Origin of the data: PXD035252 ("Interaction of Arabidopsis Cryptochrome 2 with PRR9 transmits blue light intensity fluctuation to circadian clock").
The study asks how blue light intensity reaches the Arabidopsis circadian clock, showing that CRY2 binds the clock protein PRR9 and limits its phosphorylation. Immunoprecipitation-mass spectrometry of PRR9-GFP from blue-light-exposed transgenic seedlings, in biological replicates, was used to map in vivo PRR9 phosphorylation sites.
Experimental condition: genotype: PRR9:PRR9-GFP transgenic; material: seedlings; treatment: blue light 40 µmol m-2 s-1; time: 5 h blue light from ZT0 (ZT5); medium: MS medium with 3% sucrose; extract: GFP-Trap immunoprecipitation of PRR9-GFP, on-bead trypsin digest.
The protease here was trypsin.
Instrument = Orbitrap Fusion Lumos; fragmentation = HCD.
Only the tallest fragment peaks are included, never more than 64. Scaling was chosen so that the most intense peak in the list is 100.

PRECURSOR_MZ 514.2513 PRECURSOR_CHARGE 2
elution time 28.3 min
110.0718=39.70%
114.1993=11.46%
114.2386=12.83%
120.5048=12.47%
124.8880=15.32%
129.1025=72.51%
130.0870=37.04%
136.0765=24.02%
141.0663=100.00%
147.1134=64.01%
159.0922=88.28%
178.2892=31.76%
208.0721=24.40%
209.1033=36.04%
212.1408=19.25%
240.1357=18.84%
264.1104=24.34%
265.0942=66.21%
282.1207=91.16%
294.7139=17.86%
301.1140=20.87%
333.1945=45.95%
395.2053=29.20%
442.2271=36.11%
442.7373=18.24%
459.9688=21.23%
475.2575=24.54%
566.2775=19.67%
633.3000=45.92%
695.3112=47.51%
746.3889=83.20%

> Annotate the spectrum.
147.1134 → y1
333.1945 → y2
633.3000 → y5
746.3889 → y6
442.2271 → y7++
282.1207 → b2
395.2053 → b3
566.2775 → b5
695.3112 → b6
129.1025 → y1-H2O
130.0870 → y1-NH3
264.1104 → b2-H2O
301.1140 → internal GNE
110.0718 → H immonium
159.0922 → W immonium

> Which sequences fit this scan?
(cam)-SHLGNEWK (prob. 85%)

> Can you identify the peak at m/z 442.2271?
The m/z 442.2271 peak is y7++, meaning the last 7 residues (HLGNEWK), charge 2+.

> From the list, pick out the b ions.
b2, b3, b5 and b6.

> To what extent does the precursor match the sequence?
m/z (calc) = 514.2514; error = -0.2 ppm.